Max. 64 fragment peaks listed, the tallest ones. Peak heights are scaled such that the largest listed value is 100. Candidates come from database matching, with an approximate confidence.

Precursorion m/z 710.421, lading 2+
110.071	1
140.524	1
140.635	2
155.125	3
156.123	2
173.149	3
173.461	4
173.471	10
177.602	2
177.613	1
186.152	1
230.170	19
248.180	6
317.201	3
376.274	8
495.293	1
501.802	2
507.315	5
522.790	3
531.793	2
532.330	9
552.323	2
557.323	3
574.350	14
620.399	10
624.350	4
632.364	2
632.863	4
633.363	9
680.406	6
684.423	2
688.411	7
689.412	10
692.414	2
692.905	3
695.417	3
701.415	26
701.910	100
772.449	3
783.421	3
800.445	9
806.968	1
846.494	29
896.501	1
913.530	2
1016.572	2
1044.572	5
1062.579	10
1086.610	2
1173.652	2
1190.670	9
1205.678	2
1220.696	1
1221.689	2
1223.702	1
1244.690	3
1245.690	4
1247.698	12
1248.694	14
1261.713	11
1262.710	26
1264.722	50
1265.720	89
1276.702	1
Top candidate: (tmt)-STRPEIMK(tmt) 0.98
Molecular formula: C56[13C]8H112N14[15N]2O17S; Calculated monoisotopic mass: 1418.8321 Da; Backbone bonds with an ion: 6 of 7; Protein: NAD(P)H-dependent D-xylose reductase-like protein (CTHT_0056950, G0SCE7); Residues: 275-282; Residues the ladder does not order: P4-E5
Matched peaks: tag ion (230.170), b1 (317.201), y1 (376.274), y6^2+ (501.802), y2 (507.315), b7^2+ (522.790), y7^2+ (552.323), b3-NH3 (557.323), b3 (574.350), y3 (620.399), precursor-H2O^2+ (701.415), precursor-NH3^2+ (701.910), a5 (772.449), b5-NH3 (783.421), b5 (800.445), y5 (846.494), b6-NH3 (896.501), b6 (913.530), a7 (1016.572), b7 (1044.572), y7-NH3 (1086.610)

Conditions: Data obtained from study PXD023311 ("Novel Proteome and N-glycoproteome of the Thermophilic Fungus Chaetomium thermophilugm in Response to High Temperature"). The analysed material came from Thermochaetoides thermophila. The sample: strain: CGMCC 3.17990; material: mycelium; medium: CCM medium; time: 3 days growth; temperature: 30, 50 and 55 °C mixed in one TMT set; fraction: 13. Peptides were generated by digestion with trypsin. The instrument was Q Exactive Plus, and the fragmentation method was HCD.